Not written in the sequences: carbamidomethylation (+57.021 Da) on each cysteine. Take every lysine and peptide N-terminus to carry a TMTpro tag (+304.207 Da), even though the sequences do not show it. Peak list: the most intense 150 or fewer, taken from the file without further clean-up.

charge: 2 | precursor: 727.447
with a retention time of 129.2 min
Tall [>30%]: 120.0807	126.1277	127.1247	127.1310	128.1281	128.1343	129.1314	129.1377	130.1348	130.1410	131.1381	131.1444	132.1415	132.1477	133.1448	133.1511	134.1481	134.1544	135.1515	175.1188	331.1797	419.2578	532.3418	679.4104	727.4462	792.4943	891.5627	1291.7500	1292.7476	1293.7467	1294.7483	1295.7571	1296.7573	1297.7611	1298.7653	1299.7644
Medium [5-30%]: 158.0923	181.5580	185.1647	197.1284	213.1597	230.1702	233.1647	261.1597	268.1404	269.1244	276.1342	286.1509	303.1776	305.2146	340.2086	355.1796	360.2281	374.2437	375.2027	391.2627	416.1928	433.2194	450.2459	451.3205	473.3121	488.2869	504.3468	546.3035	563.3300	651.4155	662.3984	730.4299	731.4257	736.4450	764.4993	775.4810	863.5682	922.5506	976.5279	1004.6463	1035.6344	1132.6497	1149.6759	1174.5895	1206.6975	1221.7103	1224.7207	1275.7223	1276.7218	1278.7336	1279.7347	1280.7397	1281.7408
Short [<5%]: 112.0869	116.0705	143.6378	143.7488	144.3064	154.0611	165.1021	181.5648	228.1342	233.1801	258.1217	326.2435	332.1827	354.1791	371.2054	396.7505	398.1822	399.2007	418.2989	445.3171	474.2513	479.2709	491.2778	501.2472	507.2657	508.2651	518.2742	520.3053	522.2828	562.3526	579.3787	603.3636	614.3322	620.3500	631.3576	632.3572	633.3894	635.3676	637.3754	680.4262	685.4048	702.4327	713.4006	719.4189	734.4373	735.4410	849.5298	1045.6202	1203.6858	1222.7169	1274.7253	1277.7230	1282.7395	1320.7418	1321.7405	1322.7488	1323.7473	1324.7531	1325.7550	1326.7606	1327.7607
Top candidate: NLFLVIFQR [very strong]
Mods: only the fixed ones | Theoretical neutral mass: 1452.8778 Da | Matched intensity: 63% | Cleavages seen: 8 of 8 | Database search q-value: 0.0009 | Taxon: Homo sapiens
Annotation:
- 112.0869: Imm-R-NH3
- 120.0807: Imm-F
- 126.1277: reporter ion
- 127.1247: reporter ion
- 127.1310: reporter ion
- 128.1281: reporter ion
- 128.1343: reporter ion
- 129.1314: reporter ion
- 129.1377: reporter ion
- 130.1348: reporter ion
- 130.1410: reporter ion
- 131.1381: reporter ion
- 131.1444: reporter ion
- 132.1415: reporter ion
- 132.1477: reporter ion
- 133.1448: reporter ion
- 133.1511: reporter ion
- 134.1481: reporter ion
- 134.1544: reporter ion
- 135.1515: reporter ion
- 158.0923: y1-NH3
- 175.1188: y1
- 185.1647: int LV-CO
- 213.1597: int LV
- 233.1647: int LF-CO
- 261.1597: int LF
- 276.1342: int FQ
- 286.1509: y2-NH3
- 303.1776: y2
- 305.2146: tag ion
- 326.2435: int LVI
- 360.2281: int FLV
- 374.2437: int LFL
- 391.2627: a1
- 419.2578: b1
- 433.2194: y3-NH3
- 450.2459: y3
- 473.3121: int LFLV
- 488.2869: int VIFQ
- 504.3468: a2
- 532.3418: b2
- 546.3035: y4-NH3
- 563.3300: y4
- 651.4155: a3
- 662.3984: y5
- 679.4104: b3
- 727.4462: p^2
- 764.4993: a4
- 775.4810: y6
- 792.4943: b4
- 863.5682: a5
- 891.5627: b5
- 922.5506: y7
- 1004.6463: b6
- 1035.6344: y8

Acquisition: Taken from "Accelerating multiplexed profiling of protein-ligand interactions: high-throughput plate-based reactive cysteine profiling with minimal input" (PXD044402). The sample was prepared from Homo sapiens. The sample: strain: HEK293T; material: cell lysate; extract: DBIA-labelled cysteine peptides, streptavidin enrichment. Proteolytic enzyme: trypsin. The fragmentation method was HCD, and the measurements were made on Orbitrap Eclipse.